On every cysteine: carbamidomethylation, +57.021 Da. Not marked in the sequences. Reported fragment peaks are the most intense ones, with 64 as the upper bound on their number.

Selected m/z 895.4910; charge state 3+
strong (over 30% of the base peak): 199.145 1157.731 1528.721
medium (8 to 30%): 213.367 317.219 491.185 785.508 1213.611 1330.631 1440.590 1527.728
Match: VVTDEEARAELANEPFKLELIGLK
Certainty: 60%
Not ruled out: anything else, probability 40%
Annotated peaks:
199.145	b2
317.219	y3
785.508	y7
1157.731	y10
1213.611	b11
1527.728	b14
1528.721	b14 isotope

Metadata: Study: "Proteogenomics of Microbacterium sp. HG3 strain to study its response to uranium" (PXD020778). This one is from Microbacterium sp. The digest was prepared with trypsin. Measured on Q Exactive HF.